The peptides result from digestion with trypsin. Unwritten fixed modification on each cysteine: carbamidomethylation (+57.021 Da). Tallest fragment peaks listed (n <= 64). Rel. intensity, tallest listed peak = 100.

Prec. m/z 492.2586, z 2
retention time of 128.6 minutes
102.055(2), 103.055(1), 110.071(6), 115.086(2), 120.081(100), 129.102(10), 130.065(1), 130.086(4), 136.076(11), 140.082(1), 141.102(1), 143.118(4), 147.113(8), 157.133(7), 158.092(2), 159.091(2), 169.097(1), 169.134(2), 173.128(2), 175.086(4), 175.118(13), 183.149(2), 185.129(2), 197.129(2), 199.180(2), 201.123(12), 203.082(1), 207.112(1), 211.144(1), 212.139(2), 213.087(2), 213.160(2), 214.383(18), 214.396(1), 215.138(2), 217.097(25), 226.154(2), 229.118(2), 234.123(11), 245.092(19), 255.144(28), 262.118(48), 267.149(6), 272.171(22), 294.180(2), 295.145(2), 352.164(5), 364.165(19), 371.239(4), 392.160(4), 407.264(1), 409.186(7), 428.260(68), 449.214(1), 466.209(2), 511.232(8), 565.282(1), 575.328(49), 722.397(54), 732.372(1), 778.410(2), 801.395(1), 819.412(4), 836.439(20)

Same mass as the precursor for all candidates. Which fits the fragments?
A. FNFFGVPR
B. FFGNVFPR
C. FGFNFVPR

FNFFGVPR, listed as A.

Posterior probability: 99%
Peak labels:
* 120.081 = imm F
* 158.092 = y1-NH3
* 169.134 = int(VP-CO)
* 175.118 = y1
* 197.129 = int(VP)
* 234.123 = a2
* 245.092 = b2-NH3
* 255.144 = y2-NH3
* 262.118 = b2
* 267.149 = int(FF-CO)
* 272.171 = y2
* 295.145 = int(FF)
* 352.164 = int(FFG)
* 371.239 = y3
* 392.160 = b3-NH3
* 409.186 = b3
* 428.260 = y4
* 466.209 = int(NFFG)
* 575.328 = y5
* 722.397 = y6
* 819.412 = y7-NH3
* 836.439 = y7